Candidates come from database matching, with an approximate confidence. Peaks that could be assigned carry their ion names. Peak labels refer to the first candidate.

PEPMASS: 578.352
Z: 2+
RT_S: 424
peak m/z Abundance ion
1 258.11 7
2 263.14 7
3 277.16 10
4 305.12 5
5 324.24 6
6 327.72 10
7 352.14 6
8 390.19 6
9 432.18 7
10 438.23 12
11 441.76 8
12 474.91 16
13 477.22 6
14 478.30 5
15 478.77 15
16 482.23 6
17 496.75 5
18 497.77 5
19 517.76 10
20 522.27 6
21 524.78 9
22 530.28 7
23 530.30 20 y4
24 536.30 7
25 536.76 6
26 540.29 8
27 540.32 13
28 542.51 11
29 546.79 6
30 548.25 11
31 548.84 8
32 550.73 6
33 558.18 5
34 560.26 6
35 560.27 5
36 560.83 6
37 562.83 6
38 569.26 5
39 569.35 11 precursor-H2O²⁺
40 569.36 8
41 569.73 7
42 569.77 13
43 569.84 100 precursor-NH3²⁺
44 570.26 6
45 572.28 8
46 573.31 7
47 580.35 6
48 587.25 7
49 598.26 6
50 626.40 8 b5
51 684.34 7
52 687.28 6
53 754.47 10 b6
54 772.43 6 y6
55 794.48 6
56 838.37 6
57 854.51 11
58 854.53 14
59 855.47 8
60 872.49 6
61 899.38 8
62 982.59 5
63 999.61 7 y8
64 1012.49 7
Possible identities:
- RKVIEQVQR - very likely, 90%
Elemental formula: C49H90N18O14
Calculated mass: 1154.6884 Da
Protein: Fibrinogen alpha chain (FGA, P02672)
Location: 146-154
Observed mass: 1154.689 Da

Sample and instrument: Material from Bos taurus was analysed. Sample conditions: material: feces; setting: rewilded free-ranging herd, forest and coastal foraging; extract: microbial cell protein, in-gel tryptic digest. Protease used: trypsin. Note that the instrument was timsTOF Pro.